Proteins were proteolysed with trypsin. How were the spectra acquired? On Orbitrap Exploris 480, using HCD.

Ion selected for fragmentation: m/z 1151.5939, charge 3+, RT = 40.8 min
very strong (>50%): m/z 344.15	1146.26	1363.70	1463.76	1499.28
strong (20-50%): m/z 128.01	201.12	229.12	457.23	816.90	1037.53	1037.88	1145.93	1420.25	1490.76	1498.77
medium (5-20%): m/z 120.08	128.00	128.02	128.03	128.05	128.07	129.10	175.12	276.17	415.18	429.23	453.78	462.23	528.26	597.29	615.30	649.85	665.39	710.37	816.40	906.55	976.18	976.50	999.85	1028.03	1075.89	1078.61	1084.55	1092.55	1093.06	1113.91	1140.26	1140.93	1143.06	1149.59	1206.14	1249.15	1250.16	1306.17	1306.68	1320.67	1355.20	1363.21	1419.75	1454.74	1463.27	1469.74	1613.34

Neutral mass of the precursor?
3451.760 Da, obtained as 3 × (m/z − 1.00728).

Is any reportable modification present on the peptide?
None.

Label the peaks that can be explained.
175.12 [y1+ +R], 276.17 [y4++ +KTF], 906.55 [y7+ +LKN], 453.78 [y7++], 1078.61 [y9+ +GD], 649.85 [y11++ +GY], 1469.74 [y13+ +GN], 1028.03 [y18++], 1092.55 [y19++ +E], 1249.15 [y22++ +SLI], 1306.17 [y23++ +N], 1363.21 [y24++ +N], 1419.75 [y25++ +L], 1463.27 [y26++ +S], 1498.77 [y27++ +A], 229.12 [b2+ +DI], 344.15 [b3+ +D], 457.23 [b4+ +I], 528.26 [b5+ +A], 615.30 [b6+ +S], 1454.74 [y26-NH3++], 597.29 [b6-H2O+], 710.37 [b7-H2O+], 201.12 [a2+], 429.23 [a4+], 1145.93 [precursor-NH3+++], 120.08 [imm F], 1093.06 [y19++ iso1], 1146.26 [precursor-NH3+++ iso1], 1363.70 [y24++ iso1], 1420.25 [y25++ iso1]

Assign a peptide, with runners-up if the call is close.
DIDIASLNNSLIERGMQLGNGYGDLKNKTFR - 99%

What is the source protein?
Alanine--glyoxylate transaminase (Amuc_0703, B2UQ05), residues 301 to 331.

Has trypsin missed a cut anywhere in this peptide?
3; cleavage was missed after R14, K26 and K28.

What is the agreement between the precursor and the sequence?
The calculated m/z is 1151.5912, so the error is +2.3 ppm.

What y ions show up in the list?
y1, y4, y7, y9, y11, y13, y18, y19, y22, y23, y24, y25, y26 and y27.